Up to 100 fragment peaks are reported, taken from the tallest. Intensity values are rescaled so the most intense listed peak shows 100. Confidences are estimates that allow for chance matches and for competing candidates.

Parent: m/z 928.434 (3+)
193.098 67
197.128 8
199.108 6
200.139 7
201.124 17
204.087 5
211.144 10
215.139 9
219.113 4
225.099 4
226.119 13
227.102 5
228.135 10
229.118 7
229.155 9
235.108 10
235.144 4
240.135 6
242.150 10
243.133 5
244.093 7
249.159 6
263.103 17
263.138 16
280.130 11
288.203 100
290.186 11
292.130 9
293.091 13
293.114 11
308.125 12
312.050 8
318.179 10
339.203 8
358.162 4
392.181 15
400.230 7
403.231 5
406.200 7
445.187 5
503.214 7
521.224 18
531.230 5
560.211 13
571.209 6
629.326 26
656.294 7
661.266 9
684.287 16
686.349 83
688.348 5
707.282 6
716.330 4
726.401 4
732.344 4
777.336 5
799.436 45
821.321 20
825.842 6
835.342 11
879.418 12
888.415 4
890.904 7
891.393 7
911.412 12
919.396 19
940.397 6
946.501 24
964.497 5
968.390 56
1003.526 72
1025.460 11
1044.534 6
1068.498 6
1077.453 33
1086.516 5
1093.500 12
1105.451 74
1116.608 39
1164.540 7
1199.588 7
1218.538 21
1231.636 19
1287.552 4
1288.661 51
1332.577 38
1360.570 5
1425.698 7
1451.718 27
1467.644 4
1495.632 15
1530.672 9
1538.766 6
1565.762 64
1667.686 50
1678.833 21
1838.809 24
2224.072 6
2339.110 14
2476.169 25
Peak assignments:
ion	m/z
y2 +LR	288.20
y3 +D	403.23
y5 +PE	629.33
y6 +G	686.35
y7 +L	799.44
y8 +F	946.50
y9 +G	1003.53
y10 +L	1116.61
y11 +D	1231.64
y12 +G	1288.66
y13 +Y	1451.72
y14 +N	1565.76
y15 +I	1678.83
y19	2224.07
y20 +D	2339.11
y21 +H	2476.17
b2 +(+57.02)-YS	308.13
b3 +H	445.19
b4 +D	560.21
b5 +F	707.28
b6 +N	821.32
b7 +F	968.39
b8 +H	1105.45
b9 +I	1218.54
b10 +N	1332.58
b11 +Y	1495.63
b13 +GD	1667.69
b15^2 +LG	919.40
b13-17^2	825.84
a1	193.10
a2	280.13
a7	940.40
a8	1077.45
a11	1467.64
int(PE-28)	199.11
int(IN-28)	200.14
int(DL-28)	201.12
int(SH)	225.10
int(PE)	227.10
int(IN)	228.14
int(DL)	229.12
int(DF-28)	235.11
int(DF)	263.10
int(LGF)	318.18
int(EDL)	358.16
Top hit: (+57.02)-YSHDFNFHINYGDLGFLGPEDLR 70%
Observed mass: 2782.280 Da

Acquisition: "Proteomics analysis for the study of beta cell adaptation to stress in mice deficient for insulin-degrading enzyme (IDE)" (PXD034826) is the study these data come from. Derived from Mus musculus. Sample conditions: strain: NOD; material: pancreatic islets. Digestion: trypsin. Acquisition was done on timsTOF. Processing: isotope clusters collapsed and converted to charge 1; other peaks left as measured.